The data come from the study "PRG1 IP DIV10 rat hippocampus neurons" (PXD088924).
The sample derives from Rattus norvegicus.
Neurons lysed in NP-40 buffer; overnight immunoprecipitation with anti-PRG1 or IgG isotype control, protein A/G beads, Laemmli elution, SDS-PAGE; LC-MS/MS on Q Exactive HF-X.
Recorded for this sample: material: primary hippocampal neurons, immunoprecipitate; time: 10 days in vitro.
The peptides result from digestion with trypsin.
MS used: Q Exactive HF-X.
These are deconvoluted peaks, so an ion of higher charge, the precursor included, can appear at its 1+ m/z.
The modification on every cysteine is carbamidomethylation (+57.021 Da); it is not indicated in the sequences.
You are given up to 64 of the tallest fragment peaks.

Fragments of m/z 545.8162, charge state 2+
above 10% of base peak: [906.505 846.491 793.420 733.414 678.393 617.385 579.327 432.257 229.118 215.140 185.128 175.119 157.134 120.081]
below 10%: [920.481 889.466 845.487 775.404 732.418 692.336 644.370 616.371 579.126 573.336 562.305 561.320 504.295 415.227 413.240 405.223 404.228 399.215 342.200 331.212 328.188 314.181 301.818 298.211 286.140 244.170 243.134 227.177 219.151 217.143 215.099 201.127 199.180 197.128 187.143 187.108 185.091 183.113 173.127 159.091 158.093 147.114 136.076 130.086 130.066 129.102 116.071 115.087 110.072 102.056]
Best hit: ALLDVFTGVR
Assignment confidence: 99%
Modified residues: none; Formula: C50H83N13O14; Error: -0.4 ppm; Backbone bonds with an ion: 7 of 9; Source protein: DNA ligase (Lig3, A6HHE1); Taxon: Rattus norvegicus; Precursor neutral mass: 1089.618 Da
Labelled peaks: 120.081 immonium F, 157.134 a2, 158.093 y1-NH3, 175.119 y1, 185.128 b2, 199.180 internal LL-CO, 227.177 internal LL, 229.118 internal LD, 298.211 b3, 314.181 y3-NH3, 328.188 internal LDV, 331.212 y3, 342.200 internal LLD, 413.240 b4, 415.227 y4-NH3, 432.257 y4, 561.320 y5-H2O, 579.327 y5, 678.393 y6, 775.404 y7-H2O, 793.420 y7, 906.505 y8